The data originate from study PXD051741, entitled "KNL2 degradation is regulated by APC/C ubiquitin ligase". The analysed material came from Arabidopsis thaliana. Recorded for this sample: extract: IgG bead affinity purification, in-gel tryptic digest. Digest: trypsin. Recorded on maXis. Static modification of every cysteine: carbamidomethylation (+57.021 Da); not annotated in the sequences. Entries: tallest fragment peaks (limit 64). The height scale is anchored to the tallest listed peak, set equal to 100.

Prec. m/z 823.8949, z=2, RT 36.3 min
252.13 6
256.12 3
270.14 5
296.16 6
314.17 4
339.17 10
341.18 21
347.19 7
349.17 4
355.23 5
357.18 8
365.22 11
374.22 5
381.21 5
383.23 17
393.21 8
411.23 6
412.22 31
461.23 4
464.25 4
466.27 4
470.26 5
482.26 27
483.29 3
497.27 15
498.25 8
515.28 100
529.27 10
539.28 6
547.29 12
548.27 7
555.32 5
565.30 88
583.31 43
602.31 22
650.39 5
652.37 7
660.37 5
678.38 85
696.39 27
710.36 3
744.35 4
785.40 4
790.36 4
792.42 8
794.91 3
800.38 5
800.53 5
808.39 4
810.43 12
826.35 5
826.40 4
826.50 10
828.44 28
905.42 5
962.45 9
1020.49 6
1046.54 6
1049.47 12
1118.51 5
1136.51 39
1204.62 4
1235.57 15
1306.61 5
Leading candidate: (ac)-LANAVSSGDLEAQDSK
Certainty: very likely
Other possibilities: -
PTMs: acetylation on the N-terminus
Formula: C67H111N19O29
Calculated mass: 1645.7795 Da
Precursor error: -2.6 ppm
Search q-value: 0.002
Measured neutral mass: 1645.775 Da
Order taken from the database: L1-N3, D9-E11, A12-Q13, D14-K16
Fragment ions: y3 at 349.17, y5 at 548.27, y8 at 905.42, y9 at 962.45, y10 at 1049.47, y11 at 1136.51, y12 at 1235.57, y13 at 1306.61, b3 at 341.18, b4 at 412.22, y11-18 at 1118.51